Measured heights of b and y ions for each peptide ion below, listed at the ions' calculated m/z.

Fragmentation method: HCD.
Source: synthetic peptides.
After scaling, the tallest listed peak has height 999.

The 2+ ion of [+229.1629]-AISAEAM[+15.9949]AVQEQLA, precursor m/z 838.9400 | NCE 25
203.139,80 [y2]
331.198,90 [y3]
414.291,60 [b2]
460.240,579 [y4]
501.323,50 [b3]
572.361,50 [b4]
588.299,110 [y5]
701.403,190 [b5]
772.440,210 [b6]
919.476,190 [b7]
990.513,370 [b8]
1089.581,999 [b9]
1217.640,190 [b10]
1346.682,110 [b11]
1474.741,40 [b12]

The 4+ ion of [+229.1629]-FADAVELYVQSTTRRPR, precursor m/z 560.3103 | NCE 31
175.119,10 [y1]
272.172,30 [y2]
367.548,20 [y9+++]
377.239,20 [b1]
421.902,90 [y10+++]
437.254,50 [y7++]
448.276,30 [b2]
459.597,120 [y11+++]
501.284,190 [y8++]
502.611,90 [y12+++]
535.634,40 [y13+++]
550.818,410 [y9++]
563.303,360 [b3]
632.349,859 [y10++]
634.340,999 [b4]
688.891,599 [y11++]
733.408,420 [b5]
753.413,749 [y12++]
802.947,50 [y13++]
862.451,440 [b6]
975.535,100 [b7]
1138.598,10 [b8]

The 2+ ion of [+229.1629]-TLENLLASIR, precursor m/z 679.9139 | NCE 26
175.119,999 [y1]
288.203,110 [y2]
331.218,559 [b1]
375.235,210 [y3]
444.302,200 [b2]
446.272,110 [y4]
559.356,140 [y5]
573.345,509 [b3]
687.387,190 [b4]
786.483,529 [y7]
800.472,470 [b5]
913.556,460 [b6]
915.526,360 [y8]
984.593,480 [b7]
1028.610,599 [y9]
1071.625,350 [b8]
1184.709,280 [b9]

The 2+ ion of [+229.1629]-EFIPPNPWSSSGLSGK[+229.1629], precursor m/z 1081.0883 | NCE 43
359.213,999 [b1]
376.276,90 [y1]
433.297,120 [y2]
506.281,929 [b2]
520.329,170 [y3]
619.365,210 [b3]
633.413,40 [y4]
690.435,80 [y5]
716.418,10 [b4]
777.467,60 [y6]
864.499,70 [y7]
951.531,90 [y8]
1137.610,20 [y9]
1234.663,60 [y10]

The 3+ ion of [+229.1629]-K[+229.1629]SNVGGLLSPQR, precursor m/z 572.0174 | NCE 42
175.119,579 [y1]
294.218,70 [b1++]
303.178,30 [y2]
337.734,110 [b2++]
394.755,470 [b3++]
400.230,200 [y3]
444.289,90 [b4++]
472.800,230 [b5++]
487.262,130 [y4]
501.311,999 [b6++]
557.853,659 [b7++]
587.428,40 [b1]
600.346,120 [y5]
614.395,220 [b8++]
657.911,80 [b9++]
674.460,20 [b2]
713.430,40 [y6]
770.452,120 [y7]
788.503,60 [b3]
827.473,330 [y8]
926.542,90 [y9]
944.593,20 [b5]
1001.614,80 [b6]
1040.585,40 [y10]
1114.698,40 [b7]
1127.617,120 [y11]